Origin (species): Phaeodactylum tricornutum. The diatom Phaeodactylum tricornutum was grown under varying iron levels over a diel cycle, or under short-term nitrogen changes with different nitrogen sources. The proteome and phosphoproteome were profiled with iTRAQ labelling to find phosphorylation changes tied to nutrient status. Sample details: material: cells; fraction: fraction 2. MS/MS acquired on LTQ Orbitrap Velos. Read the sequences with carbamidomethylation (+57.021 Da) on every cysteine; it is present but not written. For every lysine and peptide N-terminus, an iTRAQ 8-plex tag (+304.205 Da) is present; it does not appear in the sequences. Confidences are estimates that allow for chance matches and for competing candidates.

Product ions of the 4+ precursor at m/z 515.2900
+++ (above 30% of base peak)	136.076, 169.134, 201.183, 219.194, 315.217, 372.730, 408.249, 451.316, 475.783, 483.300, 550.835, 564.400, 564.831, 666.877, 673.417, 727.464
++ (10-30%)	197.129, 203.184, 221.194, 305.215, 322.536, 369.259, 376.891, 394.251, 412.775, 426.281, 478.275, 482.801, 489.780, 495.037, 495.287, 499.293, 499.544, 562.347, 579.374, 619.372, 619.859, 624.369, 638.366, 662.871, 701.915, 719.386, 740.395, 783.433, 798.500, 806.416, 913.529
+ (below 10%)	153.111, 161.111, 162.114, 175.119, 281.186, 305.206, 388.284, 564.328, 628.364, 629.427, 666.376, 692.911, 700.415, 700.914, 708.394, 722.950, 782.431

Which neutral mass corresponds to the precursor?
Mass (neutral) 2057.131 Da, computed as (m/z − 1.00728) × 4.

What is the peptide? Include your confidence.
KNNYFGM[Oxidation]QK
Estimated confidence: 0.99

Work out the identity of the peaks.
136.076 [immonium Y] | 305.215 [cleaved tag] | 369.259 [b1^2] | 426.281 [b2^2] | 451.316 [y1] | 483.300 [b3^2] | 499.293 [prec-CH4SO^4] | 499.544 [prec-CH4SO^4 iso1] | 562.347 [y2-NH3] | 564.831 [b4^2] | 579.374 [y2] | 638.366 [b5^2] | 666.877 [b6^2] | 708.394 [y3-H2O] | 740.395 [b7^2] | 783.433 [y4]

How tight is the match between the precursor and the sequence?
We calculate m/z 515.2947, so the error is -9.1 ppm.

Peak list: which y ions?
y1, y2 and y4.

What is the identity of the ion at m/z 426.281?
At m/z 426.281 the ion is b2^2, which denotes the first 2 residues (KN), charge 2+.

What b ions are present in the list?
b1, b2, b3, b4, b5, b6 and b7.